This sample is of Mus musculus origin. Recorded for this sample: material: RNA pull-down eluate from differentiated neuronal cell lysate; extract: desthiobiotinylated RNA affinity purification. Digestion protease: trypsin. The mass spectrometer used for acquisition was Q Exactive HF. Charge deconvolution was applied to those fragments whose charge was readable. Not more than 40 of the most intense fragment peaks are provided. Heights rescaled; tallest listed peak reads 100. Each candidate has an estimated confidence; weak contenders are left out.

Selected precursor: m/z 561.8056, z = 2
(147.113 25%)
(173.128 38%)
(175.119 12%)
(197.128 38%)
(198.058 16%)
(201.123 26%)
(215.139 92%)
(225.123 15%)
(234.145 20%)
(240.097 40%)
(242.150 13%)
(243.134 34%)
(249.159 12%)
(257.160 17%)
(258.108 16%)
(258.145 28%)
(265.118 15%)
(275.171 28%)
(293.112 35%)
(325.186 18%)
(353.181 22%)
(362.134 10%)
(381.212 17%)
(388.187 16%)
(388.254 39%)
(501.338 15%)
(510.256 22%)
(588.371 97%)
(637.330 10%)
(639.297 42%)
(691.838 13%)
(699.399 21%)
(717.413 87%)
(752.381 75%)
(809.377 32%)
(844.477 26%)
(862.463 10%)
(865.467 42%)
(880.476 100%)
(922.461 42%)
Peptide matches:
#1 ELYESILQK (near certain, 99%)
PTMs: none
Elemental formula: C51H83N11O17
Precursor error: -0.2 ppm
Share of listed intensity explained: 59%
Bonds covered: 7 of 8
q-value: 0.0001
Protein: Phosphatidate cytidylyltransferase, mitochondrial (Tamm41, Q3TUH1)
Residues: 214-222
Order taken from the database: E1-L2
Fragment assignments:
- y7, 880.476
- y5, 588.371
- a2, 215.139
- y6, 717.413
- y3, 388.254
- SI-28 internal, 173.128
- YE internal, 293.112
- b2, 243.134
- y2, 275.171
- y2-17, 258.145
- SI internal, 201.123
- y1, 147.113
- y6-18, 699.399
- y2-18, 257.160
- b3-18, 388.187
- b2-18, 225.123
- YE-28 internal, 265.118
- y4, 501.338
- LQ internal, 242.150
- y7-18, 862.463